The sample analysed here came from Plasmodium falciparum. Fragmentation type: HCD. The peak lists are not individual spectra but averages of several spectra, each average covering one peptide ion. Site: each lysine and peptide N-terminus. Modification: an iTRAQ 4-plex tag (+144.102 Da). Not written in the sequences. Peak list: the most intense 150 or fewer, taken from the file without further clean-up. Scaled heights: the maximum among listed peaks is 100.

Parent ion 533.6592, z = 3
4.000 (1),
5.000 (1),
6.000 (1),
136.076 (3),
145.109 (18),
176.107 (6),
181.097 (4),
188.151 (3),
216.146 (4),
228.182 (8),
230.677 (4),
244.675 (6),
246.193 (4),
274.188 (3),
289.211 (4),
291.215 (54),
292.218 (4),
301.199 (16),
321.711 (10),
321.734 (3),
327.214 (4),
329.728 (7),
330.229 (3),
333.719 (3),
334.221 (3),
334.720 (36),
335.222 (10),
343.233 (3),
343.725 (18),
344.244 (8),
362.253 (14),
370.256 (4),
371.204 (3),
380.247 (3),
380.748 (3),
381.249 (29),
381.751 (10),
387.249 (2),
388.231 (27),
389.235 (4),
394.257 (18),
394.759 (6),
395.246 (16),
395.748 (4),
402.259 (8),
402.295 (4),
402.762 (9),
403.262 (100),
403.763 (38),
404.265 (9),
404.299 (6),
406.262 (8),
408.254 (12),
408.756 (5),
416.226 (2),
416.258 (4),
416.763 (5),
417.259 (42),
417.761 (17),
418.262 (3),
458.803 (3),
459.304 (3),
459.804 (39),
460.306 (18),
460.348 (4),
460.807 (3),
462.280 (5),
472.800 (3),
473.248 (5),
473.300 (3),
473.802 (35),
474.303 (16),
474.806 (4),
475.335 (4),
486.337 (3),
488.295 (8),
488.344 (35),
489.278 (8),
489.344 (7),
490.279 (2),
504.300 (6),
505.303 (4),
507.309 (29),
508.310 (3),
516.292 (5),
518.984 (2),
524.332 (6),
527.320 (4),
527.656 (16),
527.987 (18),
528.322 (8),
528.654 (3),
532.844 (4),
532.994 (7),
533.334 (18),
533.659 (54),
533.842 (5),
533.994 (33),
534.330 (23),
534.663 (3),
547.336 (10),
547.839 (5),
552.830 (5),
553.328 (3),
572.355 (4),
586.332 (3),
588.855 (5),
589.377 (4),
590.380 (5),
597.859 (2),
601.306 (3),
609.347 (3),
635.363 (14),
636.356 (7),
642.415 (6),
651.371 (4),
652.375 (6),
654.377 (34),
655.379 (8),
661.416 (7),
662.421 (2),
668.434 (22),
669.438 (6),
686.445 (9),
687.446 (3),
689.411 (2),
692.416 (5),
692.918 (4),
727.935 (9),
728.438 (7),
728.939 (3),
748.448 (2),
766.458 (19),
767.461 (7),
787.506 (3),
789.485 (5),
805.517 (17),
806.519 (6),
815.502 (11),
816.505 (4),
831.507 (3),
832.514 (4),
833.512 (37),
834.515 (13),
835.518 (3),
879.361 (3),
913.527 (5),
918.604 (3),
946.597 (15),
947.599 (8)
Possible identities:
1) AKPTFLFTNK: 99%
Modifications: only the fixed ones; Elemental formula: C68[13C]9H123N16[15N]3O17; Monoisotopic mass: 1597.9557 Da; Share of listed intensity explained: 53%; Backbone bonds with an ion: 8 of 9
Matched peaks: 291.215: y1; 766.458: y5; 913.527: y6; 692.416: y9++; 216.146: b1; 488.344: b2; 244.675: b2++; 686.445: b4; 343.725: b4++; 833.512: b5; 417.259: b5++; 946.597: b6; 473.802: b6++; 547.336: b7++; 597.859: b8++; 274.188: y1-NH3; 387.249: y2-H2O; 388.231: y2-NH3; 488.295: y3-H2O; 489.278: y3-NH3; 635.363: y4-H2O; 748.448: y5-H2O; 668.434: b4-H2O; 334.720: b4-H2O++; 815.502: b5-H2O; 408.254: b5-H2O++; 588.855: b8-H2O++; 188.151: a1; 460.348: a2; 805.517: a5; 918.604: a6; 527.656: p-H2O+++; 527.987: p-NH3+++; 533.659: p+++; 370.256: internal KP; 145.109: intact tag; 292.218: y1 M+1; 335.222: b4-H2O++ M+1; 389.235: y2-NH3 M+1; 408.756: b5-H2O++ M+1; 417.761: b5++ M+1; 418.262: b5++ M+2; 474.303: b6++ M+1; 474.806: b6++ M+2; 489.344: b2 M+1; 490.279: y3-NH3 M+1; 528.322: p-NH3+++ M+1; 528.654: p-NH3+++ M+2; 533.994: p+++ M+1; 534.330: p+++ M+2; 534.663: p+++ M+3; 547.839: b7++ M+1; 636.356: y4-H2O M+1; 669.438: b4-H2O M+1; 687.446: b4 M+1; 692.918: y9++ M+1; 767.461: y5 M+1; 806.519: a5 M+1; 816.505: b5-H2O M+1; 834.515: b5 M+1; 835.518: b5 M+2; 947.599: b6 M+1